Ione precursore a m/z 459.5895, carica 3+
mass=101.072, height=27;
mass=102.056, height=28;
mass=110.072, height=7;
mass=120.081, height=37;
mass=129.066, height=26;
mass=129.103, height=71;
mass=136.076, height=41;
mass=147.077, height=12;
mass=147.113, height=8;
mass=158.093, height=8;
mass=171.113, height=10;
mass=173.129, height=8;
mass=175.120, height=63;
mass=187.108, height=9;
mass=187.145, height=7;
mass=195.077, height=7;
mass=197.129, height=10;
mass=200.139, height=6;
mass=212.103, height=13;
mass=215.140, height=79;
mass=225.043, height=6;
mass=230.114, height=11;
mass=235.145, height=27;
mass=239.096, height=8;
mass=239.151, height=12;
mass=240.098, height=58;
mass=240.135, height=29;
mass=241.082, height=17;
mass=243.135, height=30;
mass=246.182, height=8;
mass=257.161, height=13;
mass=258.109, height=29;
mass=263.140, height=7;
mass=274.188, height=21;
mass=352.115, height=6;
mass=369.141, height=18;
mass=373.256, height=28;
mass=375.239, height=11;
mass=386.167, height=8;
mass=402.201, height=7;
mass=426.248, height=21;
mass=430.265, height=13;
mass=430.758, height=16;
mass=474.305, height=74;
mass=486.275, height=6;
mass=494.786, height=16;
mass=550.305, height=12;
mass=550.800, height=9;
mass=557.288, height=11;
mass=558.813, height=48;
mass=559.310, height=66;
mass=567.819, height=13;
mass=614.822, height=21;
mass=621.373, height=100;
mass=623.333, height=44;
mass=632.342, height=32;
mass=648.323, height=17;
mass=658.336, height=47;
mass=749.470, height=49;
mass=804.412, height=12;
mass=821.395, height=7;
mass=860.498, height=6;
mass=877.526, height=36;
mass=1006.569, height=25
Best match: IEQEQKFTVVR
Posterior probability: 0.99
Alternative assignments: none in contention
Mods: none
Calculated monoisotopic mass: 1375.7460 Da
Precursor mass error: +0.5 ppm
Bonds covered: 10 of 10
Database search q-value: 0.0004
Observed mass: 1375.747 Da
Fragment ions:
175.120 → y1 +R
274.188 → y2 +V
373.256 → y3 +V
474.305 → y4 +T
621.373 → y5 +F
749.470 → y6 +K
375.239 → y6++
877.526 → y7 +Q
1006.569 → y8 +E
567.819 → y9++ +Q
632.342 → y10++ +E
243.135 → b2 +IE
158.093 → y1-NH3
257.161 → y2-NH3
860.498 → y7-NH3
430.265 → y7-H2O++
430.758 → y7-NH3++
494.786 → y8-H2O++
558.813 → y9-H2O++
559.310 → y9-NH3++
623.333 → y10-H2O++
215.140 → a2
230.114 → internal-EQ-CO
240.098 → internal-EQ-H2O
258.109 → internal-EQ
386.167 → internal-QEQ
101.072 → immonium Q
102.056 → immonium E
120.081 → immonium F

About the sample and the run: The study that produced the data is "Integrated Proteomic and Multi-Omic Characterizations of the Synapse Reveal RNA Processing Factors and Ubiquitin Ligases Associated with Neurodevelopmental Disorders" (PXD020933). The study's record names Homo sapiens and Mus musculus. The study maps the composition of the excitatory synapse by proteomics of postsynaptic density (PSD) preparations from human iPSC-derived induced neurons and third-trimester fetal human cortex. It also maps the interactors of the neurodevelopmental disorder proteins CUL3 and DDX3X by immunoprecipitation from adult mouse cortex, with IgG as control. Sample conditions: material: cortex; genotype: wild type; treatment: immunoprecipitation with anti-CUL3; time: adult; extract: immunoprecipitate. Digestion enzyme: trypsin. Recorded with HCD fragmentation (instrument: Q Exactive).